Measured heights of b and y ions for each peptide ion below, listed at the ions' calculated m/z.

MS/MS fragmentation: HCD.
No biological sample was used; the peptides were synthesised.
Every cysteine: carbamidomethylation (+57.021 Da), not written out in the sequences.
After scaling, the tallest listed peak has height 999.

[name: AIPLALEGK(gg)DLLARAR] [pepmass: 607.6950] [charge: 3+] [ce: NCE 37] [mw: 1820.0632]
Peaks
175.119=50 "y1+",185.128=70 "b2+",246.156=30 "y2+",282.181=140 "b3+",350.235=70 "y6++",395.265=20 "b4+"
473.294=20 "y4+",528.817=20 "y8++",557.328=230 "y9++",621.849=200 "y10++",678.391=280 "y11++",699.462=90 "y6+"
713.910=999 "y12++",770.452=490 "y13++",814.489=10 "y7+",818.978=539 "y14++"

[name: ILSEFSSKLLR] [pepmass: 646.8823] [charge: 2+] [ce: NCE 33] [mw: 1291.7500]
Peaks
175.119=110 "y1+",227.175=280 "b2+",288.203=40 "y2+",314.207=70 "b3+",401.287=50 "y3+",425.761=120 "y7++"
443.250=20 "b4+",490.282=70 "y8++",529.382=50 "y4+",533.798=599 "y9++",590.340=390 "y10++",616.414=110 "y5+"
703.446=350 "y6+",850.515=360 "y7+",892.477=20 "b8+",979.557=170 "y8+",1005.562=20 "b9+",1066.589=999 "y9+"
1179.673=80 "y10+"

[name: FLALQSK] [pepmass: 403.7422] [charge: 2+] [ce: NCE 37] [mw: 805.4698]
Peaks
147.113=250 "y1+",234.145=999 "y2+",261.160=250 "b2+",332.197=34 "b3+",362.203=409 "y3+",475.287=386 "y4+"
546.325=738 "y5+",659.409=125 "y6+"

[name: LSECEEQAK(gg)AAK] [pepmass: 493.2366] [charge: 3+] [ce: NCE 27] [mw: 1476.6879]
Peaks
147.113=280 "y1+",201.123=310 "b2+",218.150=220 "y2+",266.166=40 "y4++",289.187=460 "y3+",301.685=80 "y5++"
365.714=50 "y6++",490.197=100 "b4+",531.325=519 "y4+",574.772=500 "y9++",602.362=809 "y5+",619.239=190 "b5+"
630.780=260 "b10++",639.293=280 "y10++",682.809=999 "y11++",730.421=390 "y6+",748.282=170 "b6+",859.463=260 "y7+"
876.340=80 "b7+",947.378=50 "b8+",988.506=200 "y8+",1148.536=80 "y9+"

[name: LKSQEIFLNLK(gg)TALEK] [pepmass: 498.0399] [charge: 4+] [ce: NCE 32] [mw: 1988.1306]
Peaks
147.113=220 "y1+",229.142=30 "b4++",242.186=120 "b2+",276.155=260 "y2+",281.166=20 "y5++",293.663=110 "b5++"
329.218=20 "b3+",350.205=40 "b6++",389.239=260 "y3+",402.235=80 "y6++",423.740=30 "b7++",457.277=130 "b4+"
458.777=250 "y7++",460.277=320 "y4+",515.798=250 "y8++",537.303=20 "b9++",561.324=999 "y5+",572.340=230 "y9++"
586.320=829 "b5+",626.023=10 "y15+++",645.874=290 "y10++",699.404=300 "b6+",702.417=30 "y11++",803.462=480 "y6+"
846.472=220 "b7+",916.546=280 "y7+",959.556=40 "b8+",1030.589=440 "y8+",1073.599=60 "b9+",1143.673=80 "y9+"

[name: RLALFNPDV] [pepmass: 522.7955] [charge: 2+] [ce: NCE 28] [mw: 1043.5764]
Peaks
118.086=40 "y1+",233.113=30 "y2+",301.195=10 "b5++",330.166=430 "y3+",341.230=30 "b3+",358.216=20 "b6++"
444.209=30 "y4+",454.314=150 "b4+",601.382=240 "b5+",715.425=999 "b6+",927.505=160 "b8+"

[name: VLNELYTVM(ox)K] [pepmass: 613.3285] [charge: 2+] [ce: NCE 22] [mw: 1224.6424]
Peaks
147.113=94 "y1+",213.160=735 "b2+",294.148=132 "y2+",327.203=207 "b3+",393.217=94 "y3+",456.245=283 "b4+"
494.264=377 "y4+",507.252=396 "y8++",563.794=207 "y9++",569.329=226 "b5+",657.328=716 "y5+",732.393=94 "b6+"
770.412=415 "y6+",899.454=245 "y7+",1013.497=999 "y8+",1079.544=19 "b9+",1126.581=75 "y9+"

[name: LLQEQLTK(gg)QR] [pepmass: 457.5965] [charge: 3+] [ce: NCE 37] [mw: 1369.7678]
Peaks
175.119=250 "y1+",227.175=130 "b2+",303.178=400 "y2+",323.685=30 "y4++",355.234=80 "b3+",380.227=10 "y5++"
484.277=80 "b4+",545.315=549 "y3+",612.335=50 "b5+",646.363=999 "y4+",759.447=450 "y5+",887.506=270 "y6+"
1016.548=230 "y7+"

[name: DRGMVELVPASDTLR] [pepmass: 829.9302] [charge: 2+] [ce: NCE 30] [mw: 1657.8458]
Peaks
175.119=150 "y1+",272.135=80 "b2+",288.203=10 "y2+",389.251=370 "y3+",559.266=20 "b5+",688.308=100 "b6+"
759.400=280 "y7+",772.417=999 "y14++",801.392=60 "b7+",858.468=90 "y8+",900.461=230 "b8+",971.552=130 "y9+"
1068.551=30 "b10+",1100.595=60 "y10+",1155.583=40 "b11+",1199.663=40 "y11+",1270.610=290 "b12+",1371.657=10 "b13+"
1387.725=120 "y13+",1484.741=70 "b14+"

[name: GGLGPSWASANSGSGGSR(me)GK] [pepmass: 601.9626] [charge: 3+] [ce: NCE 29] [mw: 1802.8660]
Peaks
228.134=90 "b3+",285.156=150 "b4+",288.167=20 "y6++",331.683=30 "y7++",360.193=30 "y8++",403.709=40 "y9++"
460.731=60 "y10++",469.241=30 "b6+",496.249=60 "y11++",518.305=10 "y5+",539.765=240 "y12++",575.284=460 "y13++"
655.320=10 "b7+",662.358=70 "y7+",668.324=370 "y14++",711.840=350 "y15++",719.379=100 "y8+",726.357=10 "b8+"
760.366=999 "y16++",788.877=909 "y17++",806.411=90 "y9+",845.419=30 "y18++",920.454=60 "y10+",991.492=40 "y11+"
1078.524=80 "y12+",1149.561=40 "y13+"

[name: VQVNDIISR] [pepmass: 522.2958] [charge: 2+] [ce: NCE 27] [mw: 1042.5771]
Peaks
175.119=20 "y1+",228.134=629 "b2+",262.151=70 "y2+",327.203=70 "b3+",375.235=100 "y3+",472.762=80 "y8++"
488.319=80 "y4+",603.346=80 "y5+",717.389=380 "y6+",816.457=999 "y7+",944.516=40 "y8+"